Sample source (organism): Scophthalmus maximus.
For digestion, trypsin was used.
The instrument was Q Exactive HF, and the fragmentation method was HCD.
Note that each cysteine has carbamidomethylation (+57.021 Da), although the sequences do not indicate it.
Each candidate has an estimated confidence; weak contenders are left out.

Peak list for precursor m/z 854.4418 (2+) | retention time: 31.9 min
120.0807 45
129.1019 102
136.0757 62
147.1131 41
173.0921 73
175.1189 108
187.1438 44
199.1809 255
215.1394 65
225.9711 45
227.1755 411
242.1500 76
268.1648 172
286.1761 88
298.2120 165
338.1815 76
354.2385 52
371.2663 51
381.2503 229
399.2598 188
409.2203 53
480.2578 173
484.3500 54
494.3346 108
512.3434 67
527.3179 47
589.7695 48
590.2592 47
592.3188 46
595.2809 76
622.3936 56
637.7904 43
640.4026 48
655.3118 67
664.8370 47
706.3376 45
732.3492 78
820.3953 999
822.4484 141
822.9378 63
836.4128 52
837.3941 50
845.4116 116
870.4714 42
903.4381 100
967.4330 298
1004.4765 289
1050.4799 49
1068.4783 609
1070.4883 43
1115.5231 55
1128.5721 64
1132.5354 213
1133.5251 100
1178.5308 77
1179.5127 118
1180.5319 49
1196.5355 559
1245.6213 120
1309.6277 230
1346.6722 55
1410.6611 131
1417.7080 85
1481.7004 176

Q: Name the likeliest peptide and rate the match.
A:
1) ILATLQTM[Oxidation]PQDAAYR [0.99]

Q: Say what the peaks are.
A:
mz,ion
136.0757,imm. Y
173.0921,internal AT
175.1189,y1
187.1438,internal TL-CO
199.1809,a2
215.1394,internal TL
227.1755,b2
242.1500,internal LQ
268.1648,internal LAT-H2O
286.1761,internal LAT
298.2120,b3
338.1815,y2
371.2663,a4
381.2503,b4-H2O
399.2598,b4
409.2203,y3
480.2578,y4
484.3500,a5
494.3346,b5-H2O
512.3434,b5
589.7695,y10-H2O²⁺
590.2592,y10-NH3²⁺
595.2809,y5
622.3936,b6-H2O
640.4026,b6
655.3118,y11²⁺
732.3492,y13-H2O²⁺
820.3953,y7
870.4714,b8-H2O
967.4330,y8
1004.4765,y9-CH4SO
1068.4783,y9
1132.5354,y10-CH4SO
1178.5308,y10-H2O
1179.5127,y10-NH3
1196.5355,y10
1245.6213,y11-CH4SO
1309.6277,y11
1346.6722,y12-CH4SO
1410.6611,y12
1417.7080,y13-CH4SO
1481.7004,y13

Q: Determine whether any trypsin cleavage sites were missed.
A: No site was missed.

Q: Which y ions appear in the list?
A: y1, y2, y3, y4, y5, y7, y8, y9, y10, y11, y12 and y13.

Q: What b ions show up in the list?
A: b2, b3, b4, b5 and b6.

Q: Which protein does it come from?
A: NADH dehydrogenase [ubiquinone] 1 alpha subcomplex subunit 5 (SMAX5B_005486, A0A2U9B276), residues 91 to 105 (shared; other genes: 1).